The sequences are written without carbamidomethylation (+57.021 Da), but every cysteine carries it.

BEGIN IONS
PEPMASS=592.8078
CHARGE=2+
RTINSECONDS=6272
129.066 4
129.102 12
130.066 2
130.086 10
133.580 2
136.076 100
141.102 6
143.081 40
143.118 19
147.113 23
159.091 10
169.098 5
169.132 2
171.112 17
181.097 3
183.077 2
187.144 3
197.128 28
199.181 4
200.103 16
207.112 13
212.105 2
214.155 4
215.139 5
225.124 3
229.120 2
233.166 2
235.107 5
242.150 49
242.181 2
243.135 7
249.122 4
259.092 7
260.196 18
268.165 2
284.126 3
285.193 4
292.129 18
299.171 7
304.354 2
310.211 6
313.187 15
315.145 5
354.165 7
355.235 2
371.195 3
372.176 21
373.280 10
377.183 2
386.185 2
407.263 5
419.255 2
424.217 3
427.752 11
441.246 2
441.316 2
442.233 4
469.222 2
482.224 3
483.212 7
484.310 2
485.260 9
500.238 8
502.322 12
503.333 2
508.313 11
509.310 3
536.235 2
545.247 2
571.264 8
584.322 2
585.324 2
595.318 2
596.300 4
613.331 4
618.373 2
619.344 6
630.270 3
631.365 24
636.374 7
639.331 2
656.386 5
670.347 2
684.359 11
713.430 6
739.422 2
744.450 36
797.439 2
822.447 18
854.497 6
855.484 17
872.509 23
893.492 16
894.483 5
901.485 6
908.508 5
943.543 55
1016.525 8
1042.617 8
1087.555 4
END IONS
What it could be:
1. GAYAWQTFLK - near certain, 99%
Modified residues: none
Formula: C58H81N13O14
Calculated mass: 1183.6026 Da
Precursor mass error: -1.3 ppm
Explained intensity: 29%
Source protein: Metal-dependent amidohydrolase with the TIM-barrel fold (Rmet_4653, Q1LEB1)
Order not shown by the fragments: G1-A2
Peak labels:
147.113  y1
260.196  y2
407.263  y3
508.313  y4
636.374  y5
822.447  y6
893.492  y7
129.066  b2
292.129  b3
129.102  y1-H2O
130.086  y1-NH3
618.373  y5-H2O
619.344  y5-NH3
377.183  internal QTF
386.185  internal AWQ
136.076  imm. Y
159.091  imm. W
Probable second peptide in the scan: AAVAQIEELLK, 2+, precursor 592.85. Ions: b2 143.081, b3 242.150, b4 313.187, y3 373.280, b5 441.246, y4 502.322, y5 631.365, y6 744.450, y7 872.509, y8 943.543, y9 1042.617

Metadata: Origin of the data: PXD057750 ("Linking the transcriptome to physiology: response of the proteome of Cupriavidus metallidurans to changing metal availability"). Material from Cupriavidus metallidurans CH34 was analysed. The sample: medium: Tris-buffered mineral salt medium with sodium gluconate. The peptides come from proteins digested with trypsin. Instrument: Orbitrap Exploris 480, HCD.